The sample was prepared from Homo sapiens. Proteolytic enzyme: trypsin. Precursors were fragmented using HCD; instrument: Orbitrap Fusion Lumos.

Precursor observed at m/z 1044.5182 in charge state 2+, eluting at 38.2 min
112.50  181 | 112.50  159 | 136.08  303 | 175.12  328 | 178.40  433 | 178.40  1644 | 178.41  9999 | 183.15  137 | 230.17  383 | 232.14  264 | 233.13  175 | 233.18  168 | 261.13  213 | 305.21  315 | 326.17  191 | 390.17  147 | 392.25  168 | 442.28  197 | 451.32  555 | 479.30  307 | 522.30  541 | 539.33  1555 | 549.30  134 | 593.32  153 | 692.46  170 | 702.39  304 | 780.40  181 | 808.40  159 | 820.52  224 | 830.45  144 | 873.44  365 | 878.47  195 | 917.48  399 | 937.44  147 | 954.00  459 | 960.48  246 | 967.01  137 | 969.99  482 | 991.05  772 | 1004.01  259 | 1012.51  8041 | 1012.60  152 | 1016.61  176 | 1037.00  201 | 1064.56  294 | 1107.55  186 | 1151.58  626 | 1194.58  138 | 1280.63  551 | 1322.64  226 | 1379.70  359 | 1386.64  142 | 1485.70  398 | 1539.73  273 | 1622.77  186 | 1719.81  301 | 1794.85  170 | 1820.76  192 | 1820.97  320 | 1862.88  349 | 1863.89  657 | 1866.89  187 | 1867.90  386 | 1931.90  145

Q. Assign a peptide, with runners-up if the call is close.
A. [TMTpro]-PM[Oxidation]C[Carbamidomethyl]VESFSQYPPLGR
ID confidence: very high

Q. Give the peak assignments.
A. 175.12: y1, 232.14: y2, 442.28: y4, 539.33: y5, 702.39: y6, 830.45: y7, 917.48: y8, 1064.56: y9, 1151.58: y10, 1280.63: y11, 1379.70: y12, 1539.73: y13, 549.30: b2, 808.40: b4, 937.44: b5, 1386.64: b9, 522.30: y5-NH3, 1622.77: y14-CH4SO, 873.44: b5-CH4SO, 960.48: b6-CH4SO, 1107.55: b7-CH4SO, 1194.58: b8-CH4SO, 1322.64: b9-CH4SO, 1485.70: b10-CH4SO, 780.40: a4, 1012.51: parent-CH4SO²⁺, 136.08: imm(Y), 305.21: cleaved tag